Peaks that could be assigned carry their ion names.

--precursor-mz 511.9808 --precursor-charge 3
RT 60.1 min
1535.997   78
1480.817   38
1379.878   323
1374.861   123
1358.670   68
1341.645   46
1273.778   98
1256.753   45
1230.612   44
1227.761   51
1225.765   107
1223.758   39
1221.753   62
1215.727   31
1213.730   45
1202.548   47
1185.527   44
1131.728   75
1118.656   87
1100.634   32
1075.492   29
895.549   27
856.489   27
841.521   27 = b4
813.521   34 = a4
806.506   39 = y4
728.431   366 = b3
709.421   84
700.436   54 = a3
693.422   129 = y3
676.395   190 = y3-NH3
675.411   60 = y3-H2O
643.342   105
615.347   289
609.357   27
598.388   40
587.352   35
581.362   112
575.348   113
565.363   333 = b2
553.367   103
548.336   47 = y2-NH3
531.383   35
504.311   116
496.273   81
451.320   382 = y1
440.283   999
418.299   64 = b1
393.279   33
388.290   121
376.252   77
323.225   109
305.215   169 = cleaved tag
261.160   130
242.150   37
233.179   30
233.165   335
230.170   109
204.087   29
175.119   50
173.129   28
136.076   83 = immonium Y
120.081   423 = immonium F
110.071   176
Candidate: (tmtpro)-IFYLQNK(tmtpro), probable, 95%
Formula: C61[13C]14H118N12[15N]4O17
Cleavages seen: 5 of 6
Source protein: Urea transporter 1 (Slc14a1, P97689)
Location: 370-376
Protein's organism: Rattus norvegicus
Observed mass: 1532.921 Da
Order taken from the database: Q5-N6

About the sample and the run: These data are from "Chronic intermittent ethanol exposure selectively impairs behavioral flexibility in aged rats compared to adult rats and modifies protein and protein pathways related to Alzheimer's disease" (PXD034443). Sample organism: Rattus norvegicus. enzyme=trypsin. For these measurements the instrument was Q Exactive HF.